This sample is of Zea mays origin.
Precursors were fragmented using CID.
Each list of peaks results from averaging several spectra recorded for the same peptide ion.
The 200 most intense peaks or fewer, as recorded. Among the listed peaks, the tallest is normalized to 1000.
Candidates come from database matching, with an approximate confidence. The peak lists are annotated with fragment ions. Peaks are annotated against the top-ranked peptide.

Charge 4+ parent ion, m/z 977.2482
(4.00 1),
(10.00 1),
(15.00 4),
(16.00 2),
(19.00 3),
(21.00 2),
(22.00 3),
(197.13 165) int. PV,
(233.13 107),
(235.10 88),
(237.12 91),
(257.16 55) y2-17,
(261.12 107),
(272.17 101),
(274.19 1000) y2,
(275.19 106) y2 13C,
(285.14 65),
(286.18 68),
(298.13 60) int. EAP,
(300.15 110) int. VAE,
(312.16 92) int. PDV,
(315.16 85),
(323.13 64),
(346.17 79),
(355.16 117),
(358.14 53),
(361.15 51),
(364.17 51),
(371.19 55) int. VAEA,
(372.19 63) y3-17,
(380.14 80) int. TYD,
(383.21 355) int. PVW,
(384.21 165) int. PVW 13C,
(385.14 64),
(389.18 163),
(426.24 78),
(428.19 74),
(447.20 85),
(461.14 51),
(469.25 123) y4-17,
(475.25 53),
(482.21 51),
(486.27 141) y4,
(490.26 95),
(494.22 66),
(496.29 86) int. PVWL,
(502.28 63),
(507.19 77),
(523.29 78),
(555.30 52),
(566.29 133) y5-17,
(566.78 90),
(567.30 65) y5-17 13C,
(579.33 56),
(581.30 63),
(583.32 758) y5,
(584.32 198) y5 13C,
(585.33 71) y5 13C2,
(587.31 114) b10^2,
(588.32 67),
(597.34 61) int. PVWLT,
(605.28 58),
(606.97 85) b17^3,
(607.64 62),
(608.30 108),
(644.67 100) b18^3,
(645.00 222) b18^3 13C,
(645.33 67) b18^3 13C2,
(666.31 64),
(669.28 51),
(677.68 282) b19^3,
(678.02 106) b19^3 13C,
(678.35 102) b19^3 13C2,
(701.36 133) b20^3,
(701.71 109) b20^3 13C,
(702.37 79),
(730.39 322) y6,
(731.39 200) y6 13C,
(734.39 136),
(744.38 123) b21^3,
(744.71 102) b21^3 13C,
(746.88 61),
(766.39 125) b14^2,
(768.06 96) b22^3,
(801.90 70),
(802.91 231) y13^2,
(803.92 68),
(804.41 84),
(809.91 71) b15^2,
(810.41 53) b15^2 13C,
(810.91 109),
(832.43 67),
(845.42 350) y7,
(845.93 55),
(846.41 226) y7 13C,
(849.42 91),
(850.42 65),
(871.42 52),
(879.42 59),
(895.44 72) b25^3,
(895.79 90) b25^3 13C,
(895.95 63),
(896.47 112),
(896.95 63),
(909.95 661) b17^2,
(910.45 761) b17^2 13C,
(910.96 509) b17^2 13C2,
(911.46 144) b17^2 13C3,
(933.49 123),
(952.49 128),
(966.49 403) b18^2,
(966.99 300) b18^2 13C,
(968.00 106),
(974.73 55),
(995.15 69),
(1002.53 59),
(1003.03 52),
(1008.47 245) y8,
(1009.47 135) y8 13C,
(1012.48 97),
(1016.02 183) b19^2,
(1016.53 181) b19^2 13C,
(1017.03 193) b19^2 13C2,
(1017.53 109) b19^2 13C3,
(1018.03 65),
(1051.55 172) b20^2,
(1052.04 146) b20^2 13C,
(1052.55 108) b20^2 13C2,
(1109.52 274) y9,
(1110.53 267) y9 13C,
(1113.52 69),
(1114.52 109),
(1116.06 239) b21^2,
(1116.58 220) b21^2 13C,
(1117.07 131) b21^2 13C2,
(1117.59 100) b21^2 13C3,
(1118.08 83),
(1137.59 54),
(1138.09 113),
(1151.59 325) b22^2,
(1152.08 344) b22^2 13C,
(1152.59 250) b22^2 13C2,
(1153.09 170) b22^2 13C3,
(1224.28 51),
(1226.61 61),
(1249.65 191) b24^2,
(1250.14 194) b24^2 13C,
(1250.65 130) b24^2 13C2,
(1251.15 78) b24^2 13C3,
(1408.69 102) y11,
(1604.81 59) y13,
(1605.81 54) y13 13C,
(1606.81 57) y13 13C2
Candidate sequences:
* AAAFRELREETGVTSAEIVAEAPVWLTYDFPPDVR (0.99)
Mods: none
Formula: C177H269N45O55
Share of listed intensity explained: 73%
Bond coverage: 18 of 34
Residues whose order the peaks leave open: A1-E10, T11-T14, A16-E17, P23-V24, P32-D33, V34-R35